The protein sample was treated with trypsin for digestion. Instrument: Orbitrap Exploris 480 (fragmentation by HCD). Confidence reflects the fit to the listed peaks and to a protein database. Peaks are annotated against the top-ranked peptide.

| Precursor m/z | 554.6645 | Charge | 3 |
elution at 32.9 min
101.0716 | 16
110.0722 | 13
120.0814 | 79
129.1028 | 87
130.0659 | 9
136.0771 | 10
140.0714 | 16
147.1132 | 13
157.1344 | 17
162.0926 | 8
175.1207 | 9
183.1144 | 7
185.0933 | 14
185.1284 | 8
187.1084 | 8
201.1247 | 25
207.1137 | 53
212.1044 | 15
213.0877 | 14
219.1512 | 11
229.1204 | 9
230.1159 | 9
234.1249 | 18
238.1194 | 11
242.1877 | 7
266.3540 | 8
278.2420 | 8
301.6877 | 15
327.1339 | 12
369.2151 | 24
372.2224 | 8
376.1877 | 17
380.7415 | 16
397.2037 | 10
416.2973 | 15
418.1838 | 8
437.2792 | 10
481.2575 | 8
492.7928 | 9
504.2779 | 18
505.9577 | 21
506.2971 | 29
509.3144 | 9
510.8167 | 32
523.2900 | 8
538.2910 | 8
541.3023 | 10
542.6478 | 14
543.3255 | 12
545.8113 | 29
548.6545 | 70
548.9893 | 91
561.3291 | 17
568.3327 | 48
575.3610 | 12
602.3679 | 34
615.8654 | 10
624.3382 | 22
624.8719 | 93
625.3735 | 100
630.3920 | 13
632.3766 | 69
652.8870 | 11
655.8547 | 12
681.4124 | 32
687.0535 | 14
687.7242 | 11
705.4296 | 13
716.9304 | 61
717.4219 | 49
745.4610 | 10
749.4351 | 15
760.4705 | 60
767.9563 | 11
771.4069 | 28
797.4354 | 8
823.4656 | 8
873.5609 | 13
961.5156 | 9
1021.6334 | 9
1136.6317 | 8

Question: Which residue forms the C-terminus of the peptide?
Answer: That is lysine (K).

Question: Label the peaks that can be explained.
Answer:
mz,ion
101.0716,a1
120.0814,imm F
129.1028,y1-H2O
147.1132,y1
157.1344,int(AI-CO)
185.1284,int(AI)
201.1247,int(LD-CO)
212.1044,b2-H2O
213.0877,b2-NH3
229.1204,int(LD)
230.1159,b2
242.1877,int(IK)
372.2224,y6-NH3^2
376.1877,int(LDF)
380.7415,y6^2
397.2037,b4-NH3
416.2973,y3
437.2792,y7^2
509.3144,b5-H2O
510.8167,y8^2
548.6545,p-H2O^3
548.9893,p-NH3^3
568.3327,y9^2
615.8654,y10-H2O^2
624.3382,b6-H2O
624.8719,y10^2
625.3735,y10^2 iso1
632.3766,y5
681.4124,y11^2
716.9304,y12^2
749.4351,b13-H2O^2
760.4705,y6
771.4069,b7-H2O
873.5609,y7

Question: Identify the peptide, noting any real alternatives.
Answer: QTAILDFIKSEIRK, near certain

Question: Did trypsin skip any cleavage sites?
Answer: Uncut after K9 and R13; total 2.

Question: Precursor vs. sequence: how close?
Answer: Error in ppm: +12.3 (calculated m/z 554.6577).